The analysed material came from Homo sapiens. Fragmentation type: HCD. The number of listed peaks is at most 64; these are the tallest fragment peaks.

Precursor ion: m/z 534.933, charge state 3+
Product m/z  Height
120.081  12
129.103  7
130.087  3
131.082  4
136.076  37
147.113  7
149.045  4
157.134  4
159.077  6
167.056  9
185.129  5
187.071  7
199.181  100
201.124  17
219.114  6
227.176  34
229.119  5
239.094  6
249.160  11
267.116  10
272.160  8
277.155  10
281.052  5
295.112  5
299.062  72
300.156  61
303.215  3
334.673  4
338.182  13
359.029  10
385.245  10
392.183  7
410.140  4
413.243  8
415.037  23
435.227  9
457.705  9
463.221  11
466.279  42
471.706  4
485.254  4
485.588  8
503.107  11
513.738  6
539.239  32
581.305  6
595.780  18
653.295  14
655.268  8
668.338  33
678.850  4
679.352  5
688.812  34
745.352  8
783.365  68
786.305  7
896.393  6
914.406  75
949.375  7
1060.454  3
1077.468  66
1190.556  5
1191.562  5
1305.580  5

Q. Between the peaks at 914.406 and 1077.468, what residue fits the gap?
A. The step is 163.062; tyrosine (Y) has residue mass 163.063 and matches it.

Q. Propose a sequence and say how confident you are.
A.
1. LLADIYMDSDYRK	0.99

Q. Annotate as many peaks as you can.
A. y1 147.113, y2 303.215, y3 466.279, y4 581.305, y5 668.338, y5^2 334.673, y6 783.365, y6^2 392.183, y7 914.406, y7^2 457.705, y8 1077.468, y8^2 539.239, y9 1190.556, y9^2 595.780, y10 1305.580, y10^2 653.295, y11^2 688.812, y12^2 745.352, b2 227.176, b4 413.243, y1-18 129.103, y1-17 130.087, y7-18 896.393, a2 199.181, a4 385.245, int(LA-28) 157.134, int(AD-28) 159.077, int(LA) 185.129, int(AD) 187.071, int(DI-28) 201.124, int(DI) 229.119, int(IY-28) 249.160, int(YM-28) 267.116, int(IY) 277.155, int(YM) 295.112, int(LAD) 300.156, int(YMD) 410.140, int(ADIY) 463.221, imm. Y 136.076, y9+i 1191.562

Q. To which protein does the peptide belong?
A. Phosphatidylcholine transfer protein (PCTP, Q9UKL6), residues 67 to 79.